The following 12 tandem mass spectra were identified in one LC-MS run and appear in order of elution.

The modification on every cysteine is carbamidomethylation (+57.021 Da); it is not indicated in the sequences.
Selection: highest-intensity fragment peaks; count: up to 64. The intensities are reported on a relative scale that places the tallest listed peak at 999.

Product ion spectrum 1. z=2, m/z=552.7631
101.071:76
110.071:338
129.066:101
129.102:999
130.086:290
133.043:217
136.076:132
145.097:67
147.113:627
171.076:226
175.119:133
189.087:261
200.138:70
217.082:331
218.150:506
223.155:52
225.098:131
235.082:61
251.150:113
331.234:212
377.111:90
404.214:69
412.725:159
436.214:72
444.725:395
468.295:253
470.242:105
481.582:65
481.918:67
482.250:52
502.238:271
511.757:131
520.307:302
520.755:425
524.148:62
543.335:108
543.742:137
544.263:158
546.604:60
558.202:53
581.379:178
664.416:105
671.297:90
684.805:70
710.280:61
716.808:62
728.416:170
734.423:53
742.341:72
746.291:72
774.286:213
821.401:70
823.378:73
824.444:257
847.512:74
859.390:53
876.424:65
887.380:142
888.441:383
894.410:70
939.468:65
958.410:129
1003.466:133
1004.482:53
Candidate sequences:
#1 TDCM[Oxidation]LHIAK (prob. 99%)
Mass error: +1.2 ppm
Assigned peaks: 129.102 is y1-H2O+, 147.113 is y1+, 218.150 is y2+, 444.725 is y7++, 888.441 is y7+, 110.071 is immonium H, 217.082 is b2+, 130.086 is y1-NH3+, 502.238 is y8++, 189.087 is a2+, 824.444 is y7-CH4SO+, 468.295 is y4+, 133.043 is immonium C(cam), 774.286 is b6+, 331.234 is y3+, 581.379 is y5+, 728.416 is y6+, 412.725 is y7-CH4SO++, 887.380 is b7+, 1003.466 is y8+, 958.410 is b8+, 251.150 is int(LH), 470.242 is y8-CH4SO++, 664.416 is y6-CH4SO+, 377.111 is b3+, 823.378 is b7-CH4SO+, 436.214 is y7-NH3++, 746.291 is a6+, 894.410 is b8-CH4SO+, 200.138 is y2-H2O+, 939.468 is y8-CH4SO+, 524.148 is b4+, 223.155 is int(LH-CO)

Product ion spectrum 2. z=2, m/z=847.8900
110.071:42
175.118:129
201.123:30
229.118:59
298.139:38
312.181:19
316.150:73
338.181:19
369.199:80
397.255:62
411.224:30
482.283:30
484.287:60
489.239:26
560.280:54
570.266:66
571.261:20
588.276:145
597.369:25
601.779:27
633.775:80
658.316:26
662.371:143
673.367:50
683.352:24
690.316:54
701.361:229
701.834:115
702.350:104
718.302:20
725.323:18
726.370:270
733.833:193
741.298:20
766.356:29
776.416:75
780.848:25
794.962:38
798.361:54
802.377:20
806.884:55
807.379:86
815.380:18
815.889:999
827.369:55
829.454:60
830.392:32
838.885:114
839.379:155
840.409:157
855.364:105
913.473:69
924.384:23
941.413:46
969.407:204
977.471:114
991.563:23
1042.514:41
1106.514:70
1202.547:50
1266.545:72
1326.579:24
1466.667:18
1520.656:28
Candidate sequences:
#1 VESLCEHNPM[Oxidation]LGHR (prob. 99%)
Mass error: -0.6 ppm
Assigned peaks: 815.889 is precursor-CH4SO++, 726.370 is y6+, 969.407 is b8+, 733.833 is y12++, 840.409 is y7+, 839.379 is precursor-NH3++, 662.371 is y6-CH4SO+, 175.118 is y1+, 701.834 is y12-CH4SO++, 977.471 is y8+, 838.885 is precursor-H2O++, 855.364 is b7+, 369.199 is y3+, 633.775 is y10++, 776.416 is y7-CH4SO+, 316.150 is b3+, 1266.545 is y10+, 1106.514 is y9+, 913.473 is y8-CH4SO+, 229.118 is b2+, 827.369 is a7+, 798.361 is y13++, 690.316 is y11++, 1202.547 is y10-CH4SO+, 941.413 is a8+, 110.071 is immonium H, 1042.514 is y9-CH4SO+, 298.139 is b3-H2O+, 201.123 is a2+, 482.283 is y4+, 411.224 is b4-H2O+, 766.356 is y13-CH4SO++, 1520.656 is b13+, 601.779 is y10-CH4SO++, 489.239 is y8++, 658.316 is y11-CH4SO++, 1326.579 is b11+, 718.302 is b6+, 1466.667 is y12+, 725.323 is y12-NH3++

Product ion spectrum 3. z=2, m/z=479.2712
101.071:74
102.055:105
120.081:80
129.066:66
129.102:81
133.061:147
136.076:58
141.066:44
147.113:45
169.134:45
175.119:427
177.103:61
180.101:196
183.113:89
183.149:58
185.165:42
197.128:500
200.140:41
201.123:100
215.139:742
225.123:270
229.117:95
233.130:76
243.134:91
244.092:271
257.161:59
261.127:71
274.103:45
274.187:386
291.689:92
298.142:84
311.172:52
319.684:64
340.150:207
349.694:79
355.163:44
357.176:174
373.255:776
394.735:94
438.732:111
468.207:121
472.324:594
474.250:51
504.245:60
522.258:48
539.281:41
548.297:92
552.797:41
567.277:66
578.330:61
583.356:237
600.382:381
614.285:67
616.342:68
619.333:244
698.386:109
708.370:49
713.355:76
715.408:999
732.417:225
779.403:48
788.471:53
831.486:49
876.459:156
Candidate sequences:
#1 ELDQVVVR (prob. 99%)
Mass error: -1.3 ppm
Assigned peaks: 715.408 is y6+, 373.255 is y3+, 215.139 is a2+, 472.324 is y4+, 175.119 is y1+, 274.187 is y2+, 600.382 is y5+, 244.092 is int(DQ), 225.123 is b2-H2O+, 583.356 is y5-NH3+, 340.150 is b3-H2O+, 357.176 is int(LDQ), 468.207 is b4-H2O+, 698.386 is y6-NH3+, 102.055 is a1+, 201.123 is int(LD-CO), 229.117 is int(LD), 243.134 is b2+, 349.694 is y6-NH3++, 101.071 is immonium Q, 567.277 is b5-H2O+, 257.161 is y2-NH3+
Likely interfering peptide: VNDREVVDGTVIAMNKR (4+, m/z 479.75): 548.297 is y4+, 614.285 is b5+, 619.333 is y5+, 713.355 is b6+, 732.417 is y6+, 831.486 is y7+

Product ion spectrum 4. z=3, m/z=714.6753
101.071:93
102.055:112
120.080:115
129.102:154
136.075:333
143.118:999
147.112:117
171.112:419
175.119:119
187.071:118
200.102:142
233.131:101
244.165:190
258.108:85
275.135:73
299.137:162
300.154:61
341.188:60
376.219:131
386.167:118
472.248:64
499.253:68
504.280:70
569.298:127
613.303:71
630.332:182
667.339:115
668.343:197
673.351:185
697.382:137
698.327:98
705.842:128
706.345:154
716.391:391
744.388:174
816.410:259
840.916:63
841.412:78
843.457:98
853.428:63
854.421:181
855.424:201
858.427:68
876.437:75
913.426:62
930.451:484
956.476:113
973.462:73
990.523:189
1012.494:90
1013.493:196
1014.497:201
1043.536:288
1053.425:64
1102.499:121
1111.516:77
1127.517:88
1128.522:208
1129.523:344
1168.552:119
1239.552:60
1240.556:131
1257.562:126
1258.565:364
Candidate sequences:
#1 VSGM[Oxidation]AAEGGNYVFVAPDKEGK (prob. 90%)
Mass error: -2.7 ppm
Assigned peaks: 136.075 is immonium Y, 990.523 is y9+, 673.351 is y6+, 744.388 is y7+, 129.102 is y1-H2O+, 147.112 is y1+, 120.080 is immonium F, 102.055 is immonium E, 843.457 is y8+, 841.412 is y16++ M+1, 876.437 is y17++, 1053.425 is b11+, 840.916 is y16++
Likely interfering peptide: GIEDGTWYQGTAK (2+, m/z 713.33): 171.112 is b2+, 300.154 is b3+, 376.219 is y4+, 504.280 is y5+, 667.339 is y6+

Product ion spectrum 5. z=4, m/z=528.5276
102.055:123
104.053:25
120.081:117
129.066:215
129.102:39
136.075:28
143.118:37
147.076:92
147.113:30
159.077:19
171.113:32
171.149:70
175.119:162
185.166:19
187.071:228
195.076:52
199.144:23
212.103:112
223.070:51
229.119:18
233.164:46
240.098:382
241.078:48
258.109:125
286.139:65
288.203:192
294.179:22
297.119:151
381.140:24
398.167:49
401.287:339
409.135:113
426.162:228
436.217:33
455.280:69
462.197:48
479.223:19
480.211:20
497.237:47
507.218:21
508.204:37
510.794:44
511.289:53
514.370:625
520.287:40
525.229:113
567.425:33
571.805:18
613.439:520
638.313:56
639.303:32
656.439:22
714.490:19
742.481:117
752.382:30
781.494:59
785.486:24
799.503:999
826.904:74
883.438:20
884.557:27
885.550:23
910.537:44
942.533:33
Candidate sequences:
#1 VVFLSDYAHHPAEIAQSVK (prob. 90%)
Mass error: -1.6 ppm
Assigned peaks: 102.055 is immonium E, 120.081 is immonium F, 826.904 is y15++, 171.149 is a2+, 638.313 is y17+++, 129.102 is y1-H2O+, 942.533 is y9+, 147.113 is y1+, 136.075 is immonium Y, 199.144 is b2+, 883.438 is y16++
Likely interfering peptide: EQGEVLLLR (2+, m/z 528.81): 175.119 is y1+, 258.109 is b2+, 288.203 is y2+, 401.287 is y3+, 514.370 is y4+, 613.439 is y5+, 742.481 is y6+, 799.503 is y7+

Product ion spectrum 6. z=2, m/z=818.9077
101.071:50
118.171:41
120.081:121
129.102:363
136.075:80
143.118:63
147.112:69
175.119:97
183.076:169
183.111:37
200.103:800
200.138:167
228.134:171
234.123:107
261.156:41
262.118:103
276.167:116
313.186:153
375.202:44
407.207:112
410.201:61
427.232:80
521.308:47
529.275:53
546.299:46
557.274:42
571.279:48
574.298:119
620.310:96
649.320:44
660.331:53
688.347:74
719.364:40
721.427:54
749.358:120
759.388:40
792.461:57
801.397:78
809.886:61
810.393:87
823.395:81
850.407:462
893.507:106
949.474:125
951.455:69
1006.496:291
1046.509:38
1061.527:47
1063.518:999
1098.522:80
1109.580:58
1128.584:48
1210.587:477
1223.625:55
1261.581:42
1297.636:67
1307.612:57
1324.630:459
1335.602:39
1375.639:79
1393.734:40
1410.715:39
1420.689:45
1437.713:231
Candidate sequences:
#1 AQLNFGGVTENVMTR (prob. 99%)
Mass error: -1.9 ppm
Assigned peaks: 1063.518 is y10+, 200.103 is b2+, 1210.587 is y11+, 850.407 is y7+, 1324.630 is y12+, 1006.496 is y9+, 1437.713 is y13+, 228.134 is int(LN), 183.076 is b2-NH3+, 313.186 is b3+, 949.474 is y8+, 120.081 is immonium F, 749.358 is y6+, 574.298 is b5+, 276.167 is y2+, 407.207 is y3+, 234.123 is int(NF-CO), 262.118 is int(NF), 175.119 is y1+, 810.393 is precursor-NH3++, 427.232 is b4+, 688.347 is b7+, 410.201 is b4-NH3+, 1307.612 is y12-NH3+, 101.071 is immonium Q, 546.299 is a5+, 1420.689 is y13-NH3+, 375.202 is int(LNF), 557.274 is b5-NH3+, 719.364 is y13++
Likely interfering peptide: AKVDNYKELGLNSETATVFNLK (3+, m/z 818.77): 147.112 is y1+, 200.138 is b2+, 521.308 is y4+, 721.427 is y6+, 792.461 is y7+, 893.507 is y8+, 1109.580 is y10+, 1223.625 is y11+, 1393.734 is y13+

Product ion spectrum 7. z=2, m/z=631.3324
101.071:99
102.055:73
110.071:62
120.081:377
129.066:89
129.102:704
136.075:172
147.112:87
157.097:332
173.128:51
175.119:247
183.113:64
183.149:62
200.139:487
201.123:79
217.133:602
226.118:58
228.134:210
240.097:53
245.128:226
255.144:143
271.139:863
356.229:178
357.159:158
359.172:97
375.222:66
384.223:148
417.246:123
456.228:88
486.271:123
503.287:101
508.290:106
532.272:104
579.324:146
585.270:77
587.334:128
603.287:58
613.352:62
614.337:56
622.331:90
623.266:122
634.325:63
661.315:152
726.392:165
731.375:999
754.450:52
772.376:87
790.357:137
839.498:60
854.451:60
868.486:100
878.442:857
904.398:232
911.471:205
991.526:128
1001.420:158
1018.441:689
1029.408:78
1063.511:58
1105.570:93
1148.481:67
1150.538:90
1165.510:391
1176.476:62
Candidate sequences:
#1 GVNIFPMQVEK (prob. 99%)
Mass error: -2.7 ppm
Assigned peaks: 731.375 is y6+, 271.139 is b3+, 878.442 is y7+, 129.102 is a2+, 217.133 is int(FP-CO), 200.139 is int(NI-CO), 120.081 is immonium F, 157.097 is b2+, 245.128 is int(FP), 228.134 is int(NI), 356.229 is a4+, 357.159 is int(PMQ), 384.223 is b4+, 991.526 is y8+, 503.287 is y4+, 101.071 is immonium Q, 359.172 is int(MQV), 1105.570 is y9+, 622.331 is precursor-H2O++, 456.228 is int(PMQV), 147.112 is y1+, 585.270 is int(PMQVE), 102.055 is immonium E, 375.222 is y3+, 634.325 is y5+
Likely interfering peptide: KVVVAEQNLGQFAGYLR (3+, m/z 631.35): 175.119 is y1+, 508.290 is y4+, 579.324 is y5+, 726.392 is y6+, 854.451 is y7+, 868.486 is b8+, 911.471 is y8+

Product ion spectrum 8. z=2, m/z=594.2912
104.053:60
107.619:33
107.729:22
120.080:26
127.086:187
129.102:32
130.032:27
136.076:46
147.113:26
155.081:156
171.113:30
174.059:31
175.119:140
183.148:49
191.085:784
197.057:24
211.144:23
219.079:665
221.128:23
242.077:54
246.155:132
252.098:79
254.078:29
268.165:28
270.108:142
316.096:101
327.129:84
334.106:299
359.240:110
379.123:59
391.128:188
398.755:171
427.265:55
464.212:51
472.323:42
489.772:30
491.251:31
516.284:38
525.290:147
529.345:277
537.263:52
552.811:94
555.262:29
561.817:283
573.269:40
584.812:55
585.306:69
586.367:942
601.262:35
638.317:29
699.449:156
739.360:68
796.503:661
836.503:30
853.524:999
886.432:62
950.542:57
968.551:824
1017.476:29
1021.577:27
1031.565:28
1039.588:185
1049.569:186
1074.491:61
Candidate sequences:
#1 IGMFTFDTQK (prob. 90%)
Mass error: -1.2 ppm
Assigned peaks: 739.360 is y6+, 886.432 is y7+, 1074.491 is y9+, 104.053 is immonium M, 129.102 is y1-H2O+, 491.251 is y4+, 171.113 is b2+, 1017.476 is y8+, 638.317 is y5+, 147.113 is y1+, 120.080 is immonium F
Likely interfering peptide: M[Oxidation]ADGPLGGLLAR (2+, m/z 593.82): 175.119 is y1+, 219.079 is b2+, 246.155 is y2+, 334.106 is b3+, 359.240 is y3+, 391.128 is b4+, 472.323 is y4+, 529.345 is y5+, 586.367 is y6+, 601.262 is b6+, 699.449 is y7+, 796.503 is y8+, 853.524 is y9+, 968.551 is y10+, 1039.588 is y11+

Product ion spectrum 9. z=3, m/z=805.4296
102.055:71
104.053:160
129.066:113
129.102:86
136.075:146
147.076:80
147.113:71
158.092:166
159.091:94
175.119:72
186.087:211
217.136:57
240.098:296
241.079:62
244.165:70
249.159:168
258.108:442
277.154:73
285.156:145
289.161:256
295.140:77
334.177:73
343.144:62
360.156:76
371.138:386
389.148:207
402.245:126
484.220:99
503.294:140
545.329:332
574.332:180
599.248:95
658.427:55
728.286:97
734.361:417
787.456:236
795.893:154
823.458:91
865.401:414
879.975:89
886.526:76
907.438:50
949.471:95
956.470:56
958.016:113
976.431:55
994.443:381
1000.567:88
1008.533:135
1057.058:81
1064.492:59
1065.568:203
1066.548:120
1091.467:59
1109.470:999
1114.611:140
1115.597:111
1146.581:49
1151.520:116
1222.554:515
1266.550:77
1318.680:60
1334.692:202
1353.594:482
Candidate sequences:
#1 NAVNTGVIDVIATDHAPHLLSEK (prob. 90%)
Mass error: +2.8 ppm
Assigned peaks: 186.087 is b2+, 1065.568 is y20++, 158.092 is a2+, 285.156 is b3+, 1008.533 is y19++, 958.016 is y18++, 823.458 is y7+, 879.975 is y16++, 129.102 is y1-H2O+, 1057.058 is y20-NH3++, 147.113 is y1+, 102.055 is immonium E, 1318.680 is y12+, 1146.581 is y10+
Likely interfering peptide: EQMLDEMCATLGGR (2+, m/z 805.85): 175.119 is y1+, 258.108 is b2+, 289.161 is y3+, 389.148 is b3+, 402.245 is y4+, 503.294 is y5+, 574.332 is y6+, 734.361 is y7+, 865.401 is y8+, 994.443 is y9+, 1109.470 is y10+, 1222.554 is y11+, 1353.594 is y12+

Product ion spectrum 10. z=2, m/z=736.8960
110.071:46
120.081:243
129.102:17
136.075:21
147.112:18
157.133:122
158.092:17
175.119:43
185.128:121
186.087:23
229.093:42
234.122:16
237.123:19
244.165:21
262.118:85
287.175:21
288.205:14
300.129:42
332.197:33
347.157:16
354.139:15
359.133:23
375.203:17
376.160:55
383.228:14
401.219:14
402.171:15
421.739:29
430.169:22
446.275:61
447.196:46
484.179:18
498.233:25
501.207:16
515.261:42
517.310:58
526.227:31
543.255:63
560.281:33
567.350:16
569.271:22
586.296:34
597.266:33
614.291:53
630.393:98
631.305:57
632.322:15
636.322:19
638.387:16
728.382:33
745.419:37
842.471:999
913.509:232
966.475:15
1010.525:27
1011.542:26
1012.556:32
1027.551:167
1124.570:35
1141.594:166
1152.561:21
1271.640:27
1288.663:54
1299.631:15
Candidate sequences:
#1 ALFNNAPDLAGTIR (prob. 99%)
Mass error: -0.6 ppm
Assigned peaks: 842.471 is y8+, 120.081 is immonium F, 913.509 is y9+, 1027.551 is y10+, 1141.594 is y11+, 157.133 is a2+, 185.128 is b2+, 630.393 is y6+, 262.118 is int(FN), 543.255 is b5-NH3+, 446.275 is y4+, 517.310 is y5+, 376.160 is int(FNN), 1288.663 is y12+, 614.291 is b6-NH3+, 447.196 is int(FNNA), 175.119 is y1+, 229.093 is int(NN), 300.129 is int(NNA), 745.419 is y7+, 1124.570 is y11-NH3+, 332.197 is b3+, 560.281 is b5+, 421.739 is y8++, 1271.640 is y12-NH3+, 1010.525 is y10-NH3+, 186.087 is int(NA), 636.322 is y12-NH3++, 158.092 is y1-NH3+, 375.203 is int(LFN), 234.122 is int(FN-CO), 288.205 is y2+

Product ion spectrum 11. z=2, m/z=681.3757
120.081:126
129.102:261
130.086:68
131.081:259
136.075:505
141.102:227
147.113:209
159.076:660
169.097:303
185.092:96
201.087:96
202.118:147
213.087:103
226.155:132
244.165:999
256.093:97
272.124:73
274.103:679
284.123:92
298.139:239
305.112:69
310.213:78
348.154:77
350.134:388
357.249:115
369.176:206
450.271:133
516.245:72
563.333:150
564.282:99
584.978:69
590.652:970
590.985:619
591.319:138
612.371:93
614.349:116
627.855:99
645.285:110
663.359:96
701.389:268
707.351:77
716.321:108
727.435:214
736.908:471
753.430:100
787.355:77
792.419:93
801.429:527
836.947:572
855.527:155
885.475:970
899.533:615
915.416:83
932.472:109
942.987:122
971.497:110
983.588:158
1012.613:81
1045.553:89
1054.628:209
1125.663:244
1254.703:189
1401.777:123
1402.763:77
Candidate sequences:
#1 DAYLPWKEVLK (prob. 90%)
Mass error: -1.6 ppm
Assigned peaks: 159.076 is a2+, 899.533 is y7+, 136.075 is immonium Y, 350.134 is b3+, 129.102 is y1-H2O+, 147.113 is y1+, 450.271 is y7++, 1012.613 is y8+, 130.086 is y1-NH3+
Likely interfering peptide: TGDPAEAFEAAQKLQELPK (3+, m/z 681.68): 244.165 is y2+, 274.103 is b3+, 357.249 is y3+, 614.349 is y5+, 727.435 is y6+, 855.527 is y7+, 983.588 is y8+, 1054.628 is y9+, 1125.663 is y10+, 1254.703 is y11+, 1401.777 is y12+

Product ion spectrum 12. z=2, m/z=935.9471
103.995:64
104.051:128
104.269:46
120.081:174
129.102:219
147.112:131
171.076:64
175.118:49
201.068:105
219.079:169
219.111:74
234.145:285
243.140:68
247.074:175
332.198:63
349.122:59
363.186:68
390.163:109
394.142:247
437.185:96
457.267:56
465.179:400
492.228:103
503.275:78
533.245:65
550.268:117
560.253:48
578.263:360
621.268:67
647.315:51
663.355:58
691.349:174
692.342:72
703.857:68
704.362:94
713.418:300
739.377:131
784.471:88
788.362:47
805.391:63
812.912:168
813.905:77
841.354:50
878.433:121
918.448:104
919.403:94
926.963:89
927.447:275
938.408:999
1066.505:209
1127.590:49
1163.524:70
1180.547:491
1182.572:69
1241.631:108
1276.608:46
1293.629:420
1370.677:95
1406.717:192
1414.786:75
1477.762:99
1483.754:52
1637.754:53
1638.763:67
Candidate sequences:
#1 NMFALLDKPGYEEESK (prob. 99%)
Mass error: -1.2 ppm
Assigned peaks: 938.408 is y8+, 234.145 is y2+, 129.102 is y1-H2O+, 1066.505 is y9+, 120.081 is immonium F, 147.112 is y1+, 104.051 is immonium M, 492.228 is y4+, 1163.524 is y10-H2O+, 363.186 is y3+, 1638.763 is b14+ M+1, 621.268 is y5+, 332.198 is int(FAL), 805.391 is b7+, 1637.754 is b14+, 841.354 is y7+, 560.253 is b5-NH3+, 788.362 is b7-NH3+, 1276.608 is y11-H2O+

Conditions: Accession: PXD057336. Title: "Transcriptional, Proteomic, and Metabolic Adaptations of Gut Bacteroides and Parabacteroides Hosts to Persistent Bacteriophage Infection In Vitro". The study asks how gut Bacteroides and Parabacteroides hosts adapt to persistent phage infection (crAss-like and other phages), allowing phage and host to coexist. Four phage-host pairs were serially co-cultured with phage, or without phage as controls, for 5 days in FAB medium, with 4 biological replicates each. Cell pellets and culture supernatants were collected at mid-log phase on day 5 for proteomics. The proteins had been digested by trypsin. Tandem mass spectra were obtained on Orbitrap Exploris 480 by means of HCD fragmentation.